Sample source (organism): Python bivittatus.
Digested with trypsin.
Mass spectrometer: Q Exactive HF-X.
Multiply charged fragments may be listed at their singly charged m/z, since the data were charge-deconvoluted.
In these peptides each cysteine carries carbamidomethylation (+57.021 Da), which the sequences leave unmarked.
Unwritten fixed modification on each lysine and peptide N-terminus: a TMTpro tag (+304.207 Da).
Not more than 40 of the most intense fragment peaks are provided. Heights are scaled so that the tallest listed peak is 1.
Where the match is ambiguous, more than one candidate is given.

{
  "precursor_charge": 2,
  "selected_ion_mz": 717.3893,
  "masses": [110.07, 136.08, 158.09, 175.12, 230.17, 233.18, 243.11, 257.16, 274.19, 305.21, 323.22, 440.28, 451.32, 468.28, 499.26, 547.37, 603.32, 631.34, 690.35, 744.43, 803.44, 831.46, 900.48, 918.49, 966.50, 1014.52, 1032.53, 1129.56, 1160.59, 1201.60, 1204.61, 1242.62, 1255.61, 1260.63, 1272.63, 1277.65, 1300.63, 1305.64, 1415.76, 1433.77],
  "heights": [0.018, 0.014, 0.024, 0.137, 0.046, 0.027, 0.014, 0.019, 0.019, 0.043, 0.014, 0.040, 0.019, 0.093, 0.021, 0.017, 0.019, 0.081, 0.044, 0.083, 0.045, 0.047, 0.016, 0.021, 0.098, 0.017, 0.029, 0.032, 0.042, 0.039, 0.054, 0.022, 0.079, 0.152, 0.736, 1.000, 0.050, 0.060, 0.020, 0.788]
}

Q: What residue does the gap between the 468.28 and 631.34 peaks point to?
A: The spacing of 163.06 matches tyrosine (Y), whose residue mass is 163.06.

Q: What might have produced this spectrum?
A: YYLSSNQVR, high

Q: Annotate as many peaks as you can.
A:
mz,ion
136.08,imm. Y
158.09,y1-17
175.12,y1
257.16,y2-17
274.19,y2
305.21,intact tag
440.28,a1
468.28,b1
499.26,y4-17
603.32,y5
631.34,b2
690.35,y6
744.43,b3
803.44,y7
831.46,b4
900.48,b5-18
918.49,b5
966.50,y8
1014.52,b6-18
1032.53,b6
1160.59,b7
1433.77,parent